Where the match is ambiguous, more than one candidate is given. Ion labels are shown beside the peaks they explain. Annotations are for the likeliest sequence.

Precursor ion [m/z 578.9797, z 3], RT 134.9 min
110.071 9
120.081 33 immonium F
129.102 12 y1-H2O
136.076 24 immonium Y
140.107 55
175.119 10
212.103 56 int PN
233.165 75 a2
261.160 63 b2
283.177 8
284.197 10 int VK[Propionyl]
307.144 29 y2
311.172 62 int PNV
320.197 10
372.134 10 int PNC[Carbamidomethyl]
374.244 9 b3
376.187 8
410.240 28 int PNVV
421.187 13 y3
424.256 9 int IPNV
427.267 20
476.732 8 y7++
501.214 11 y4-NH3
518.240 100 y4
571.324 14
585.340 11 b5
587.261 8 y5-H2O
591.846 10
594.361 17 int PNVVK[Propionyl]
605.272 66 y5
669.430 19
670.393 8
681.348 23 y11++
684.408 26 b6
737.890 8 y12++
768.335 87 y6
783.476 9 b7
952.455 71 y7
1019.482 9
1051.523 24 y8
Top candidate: FIIPNVVK[Propionyl]YSPNC[Carbamidomethyl]K
ID confidence: high
Molecular formula: C81H127N19O21S
Bonds covered: 10 of 13
Order not fixed by the main ion series: F1-I2, P4-N5, C13-K14

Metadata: The study covers Escherichia coli and Homo sapiens. The protein sample was treated with trypsin for digestion. The instrument was Orbitrap Eclipse, and the fragmentation method was HCD.